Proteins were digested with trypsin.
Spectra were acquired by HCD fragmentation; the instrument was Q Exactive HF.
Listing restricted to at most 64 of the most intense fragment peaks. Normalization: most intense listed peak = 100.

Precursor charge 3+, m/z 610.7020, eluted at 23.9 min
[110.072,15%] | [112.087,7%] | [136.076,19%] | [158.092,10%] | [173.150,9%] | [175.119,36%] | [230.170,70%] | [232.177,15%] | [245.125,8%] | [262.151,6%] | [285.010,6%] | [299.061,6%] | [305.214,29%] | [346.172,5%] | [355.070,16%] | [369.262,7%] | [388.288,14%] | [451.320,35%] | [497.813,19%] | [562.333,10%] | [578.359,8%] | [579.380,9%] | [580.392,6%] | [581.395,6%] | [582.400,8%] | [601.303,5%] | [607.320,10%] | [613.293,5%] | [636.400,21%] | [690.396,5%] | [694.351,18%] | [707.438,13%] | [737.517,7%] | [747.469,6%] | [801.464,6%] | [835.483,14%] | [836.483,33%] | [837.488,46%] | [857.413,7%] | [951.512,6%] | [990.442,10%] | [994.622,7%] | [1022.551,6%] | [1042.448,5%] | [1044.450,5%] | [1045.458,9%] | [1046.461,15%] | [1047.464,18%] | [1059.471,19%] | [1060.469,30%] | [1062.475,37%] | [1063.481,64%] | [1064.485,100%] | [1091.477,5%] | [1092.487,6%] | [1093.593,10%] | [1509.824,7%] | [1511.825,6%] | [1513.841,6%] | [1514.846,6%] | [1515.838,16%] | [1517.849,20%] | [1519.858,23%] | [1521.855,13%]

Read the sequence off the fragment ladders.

The precursor is at m/z 610.7020, its charge is 3+, and its neutral mass is 1829.084 Da.

y-ion ladder, read starting at the C-terminus, from H2O plus a proton (19.018):
y1 451.320: +432.302 = K(+304.21)
y2 579.380: +128.060 = Q
y3 636.400: +57.020 = G
y4 707.438: +71.038 = A
y5 836.483: +129.045 = E
y6 951.512: +115.029 = D
y7 1022.551: +71.039 = A
y8 1093.593: +71.042 = A
From the end of the y ladder to the whole peptide (MH+): 736.50 = K(+304.21) with the terminal +304.21

For the b series, read from the N-terminus and start from a proton (1.007):
b1 737.517: +736.510 = K(+304.21) with the terminal +304.21
b? 994.622: +257.105 = possibly A + W, or E + Q (order not shown)

Peptide match (+304.21)-K(+304.21)AADEAGQK(+304.21); calc. mass 1829.083 Da.

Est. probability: 99%
Ion assignments:
451.32,y1
836.48,y5
305.21,tag ion
636.40,y3
497.81,b4^2
707.44,y4
562.33,b5^2
1093.59,y8
579.38,y2
737.52,b1
369.26,b1^2
994.62,b4
951.51,y6
1022.55,y7
690.40,b8^2
Probable second peptide in the scan: (+304.21)-GMNSYTSR/2 at m/z 610.31, with y1 175.12, y2 262.15, b3 607.32, y5 613.29, b4 694.35, b5 857.41